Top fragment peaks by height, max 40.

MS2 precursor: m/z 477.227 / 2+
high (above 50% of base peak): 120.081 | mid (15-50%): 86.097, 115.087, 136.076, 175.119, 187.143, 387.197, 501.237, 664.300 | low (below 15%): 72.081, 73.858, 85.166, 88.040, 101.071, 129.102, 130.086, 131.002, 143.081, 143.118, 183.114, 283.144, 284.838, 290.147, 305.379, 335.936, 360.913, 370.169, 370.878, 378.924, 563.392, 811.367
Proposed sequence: AAFYNPDR (prob. 99%)
Modifications: none
Share of listed intensity explained: 61%
Bonds covered: 6 of 7
Order taken from the database: none
Assignments: 88.040 [imm. D], 115.087 [a2+], 120.081 [imm. F], 136.076 [imm. Y], 143.081 [b2+], 175.119 [y1+], 290.147 [b3+], 370.169 [y3-NH3+], 387.197 [y3+], 501.237 [y4+], 664.300 [b6+], 811.367 [y6+]

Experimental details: Source organism: Verticillium dahliae JR2. The sample: strain: JR2; material: mycelium; medium: simulated xylem medium; time: 2 days; extract: GFP pull-down eluate. Proteins were subjected to digestion with trypsin. The mass spectrometer used for acquisition was Q Exactive HF. Multiply charged fragments may be listed at their singly charged m/z, since the data were charge-deconvoluted.